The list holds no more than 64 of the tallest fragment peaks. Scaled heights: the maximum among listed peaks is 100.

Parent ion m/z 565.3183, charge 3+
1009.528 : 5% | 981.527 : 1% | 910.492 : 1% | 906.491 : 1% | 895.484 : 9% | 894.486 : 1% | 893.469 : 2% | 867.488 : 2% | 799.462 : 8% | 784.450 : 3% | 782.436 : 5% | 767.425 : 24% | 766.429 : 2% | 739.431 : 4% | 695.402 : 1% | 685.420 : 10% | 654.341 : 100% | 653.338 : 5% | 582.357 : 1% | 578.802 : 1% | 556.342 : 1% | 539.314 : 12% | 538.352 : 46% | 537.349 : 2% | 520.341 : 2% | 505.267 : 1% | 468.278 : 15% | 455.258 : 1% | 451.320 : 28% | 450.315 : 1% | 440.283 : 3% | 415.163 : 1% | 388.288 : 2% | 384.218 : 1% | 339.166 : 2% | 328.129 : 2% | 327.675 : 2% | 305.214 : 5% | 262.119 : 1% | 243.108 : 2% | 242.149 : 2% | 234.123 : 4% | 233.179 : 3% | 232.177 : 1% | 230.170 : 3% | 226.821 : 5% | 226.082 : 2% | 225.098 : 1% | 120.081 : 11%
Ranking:
- (tmtpro)-YADLQNFSK(tmtpro) (secure, 99%)
Modifications: a TMTpro tag on the N-terminus and a TMTpro tag on K9
Chemical formula: C65[13C]14H122N14[15N]4O22
Theoretical neutral mass: 1692.9332 Da
Matched intensity: 86%
Protein match: Carboxyl-terminal protease (ctpA, Q6MRC0)
Protein's organism: Bdellovibrio bacteriovorus
Observed mass: 1692.933 Da
Explained peaks:
1009.528 : 5% b6 | 981.527 : 1% a6 | 910.492 : 1% y5-NH3 | 906.491 : 1% unknown | 895.484 : 9% b5 | 894.486 : 1% unknown | 893.469 : 2% unknown | 867.488 : 2% a5 | 799.462 : 8% y4 | 784.450 : 3% unknown | 782.436 : 5% y4-NH3 | 767.425 : 24% b4 | 766.429 : 2% unknown | 739.431 : 4% a4 | 695.402 : 1% unknown | 685.420 : 10% y3 | 654.341 : 100% b3 | 653.338 : 5% unknown | 582.357 : 1% unknown | 578.802 : 1% unknown | 556.342 : 1% unknown | 539.314 : 12% b2 | 538.352 : 46% y2 | 537.349 : 2% unknown | 520.341 : 2% y2-H2O | 505.267 : 1% unknown | 468.278 : 15% b1 | 455.258 : 1% y5-H2O^2 | 451.320 : 28% y1 | 450.315 : 1% unknown | 440.283 : 3% a1 | 415.163 : 1% unknown | 388.288 : 2% unknown | 384.218 : 1% unknown | 339.166 : 2% unknown | 328.129 : 2% unknown | 327.675 : 2% unknown | 305.214 : 5% tag ion | 262.119 : 1% internal NF | 243.108 : 2% internal QN | 242.149 : 2% internal LQ | 234.123 : 4% internal NF-CO | 233.179 : 3% unknown | 232.177 : 1% unknown | 230.170 : 3% unknown | 226.821 : 5% unknown | 226.082 : 2% unknown | 225.098 : 1% unknown | 120.081 : 11% F immonium

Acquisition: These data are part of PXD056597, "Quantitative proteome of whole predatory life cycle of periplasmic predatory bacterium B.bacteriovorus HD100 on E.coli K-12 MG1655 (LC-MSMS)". Derived from Bdellovibrio bacteriovorus HD100. Digested with trypsin. The mass spectrometer was Orbitrap Fusion Lumos.